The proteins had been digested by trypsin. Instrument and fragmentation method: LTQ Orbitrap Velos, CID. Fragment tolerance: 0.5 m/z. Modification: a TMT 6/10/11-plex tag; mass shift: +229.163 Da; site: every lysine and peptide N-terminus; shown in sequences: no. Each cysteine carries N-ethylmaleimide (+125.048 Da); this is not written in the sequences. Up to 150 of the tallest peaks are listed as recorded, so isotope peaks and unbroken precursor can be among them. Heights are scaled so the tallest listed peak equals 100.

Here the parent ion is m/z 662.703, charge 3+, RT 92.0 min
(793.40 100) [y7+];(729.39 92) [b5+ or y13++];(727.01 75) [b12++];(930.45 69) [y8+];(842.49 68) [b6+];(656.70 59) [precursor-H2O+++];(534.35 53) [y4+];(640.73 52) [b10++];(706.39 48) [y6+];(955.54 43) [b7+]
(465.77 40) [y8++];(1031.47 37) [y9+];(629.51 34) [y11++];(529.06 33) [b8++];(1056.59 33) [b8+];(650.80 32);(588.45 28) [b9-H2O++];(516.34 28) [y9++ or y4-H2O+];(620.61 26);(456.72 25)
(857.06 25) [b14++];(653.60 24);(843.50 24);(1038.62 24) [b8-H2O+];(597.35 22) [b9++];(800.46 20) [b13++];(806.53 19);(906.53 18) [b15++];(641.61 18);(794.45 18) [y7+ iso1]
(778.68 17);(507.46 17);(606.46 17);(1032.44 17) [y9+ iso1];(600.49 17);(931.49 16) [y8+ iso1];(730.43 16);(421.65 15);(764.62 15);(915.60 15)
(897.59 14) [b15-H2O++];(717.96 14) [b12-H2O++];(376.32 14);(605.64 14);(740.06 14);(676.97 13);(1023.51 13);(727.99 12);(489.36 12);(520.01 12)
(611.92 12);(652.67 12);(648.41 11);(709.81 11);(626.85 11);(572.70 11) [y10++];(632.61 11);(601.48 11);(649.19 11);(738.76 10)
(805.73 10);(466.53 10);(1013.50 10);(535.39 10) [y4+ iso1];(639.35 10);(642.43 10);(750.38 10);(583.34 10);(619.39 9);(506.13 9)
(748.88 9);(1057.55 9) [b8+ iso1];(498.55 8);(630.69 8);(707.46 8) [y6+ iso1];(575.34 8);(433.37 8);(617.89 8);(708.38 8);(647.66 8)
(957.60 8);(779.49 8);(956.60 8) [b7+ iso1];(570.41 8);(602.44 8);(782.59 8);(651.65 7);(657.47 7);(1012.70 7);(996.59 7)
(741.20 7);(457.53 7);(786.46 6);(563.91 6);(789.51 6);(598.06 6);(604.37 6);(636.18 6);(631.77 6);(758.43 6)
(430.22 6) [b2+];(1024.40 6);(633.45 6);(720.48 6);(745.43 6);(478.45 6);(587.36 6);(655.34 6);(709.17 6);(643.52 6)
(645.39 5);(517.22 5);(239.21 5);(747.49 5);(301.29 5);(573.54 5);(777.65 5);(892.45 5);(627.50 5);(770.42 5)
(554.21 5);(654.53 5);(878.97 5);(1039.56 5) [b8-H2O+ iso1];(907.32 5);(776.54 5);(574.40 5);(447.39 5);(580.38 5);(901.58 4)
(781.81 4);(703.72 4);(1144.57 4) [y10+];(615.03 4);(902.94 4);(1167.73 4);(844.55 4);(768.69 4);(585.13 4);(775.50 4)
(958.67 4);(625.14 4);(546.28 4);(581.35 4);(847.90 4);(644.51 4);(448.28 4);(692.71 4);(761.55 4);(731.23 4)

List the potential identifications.
AEVAELLTHSGDFLVR
How sure: 0.99

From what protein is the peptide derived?
Tyrosine-protein kinase Fes/Fps (Fes, P16879), residues 468 to 483.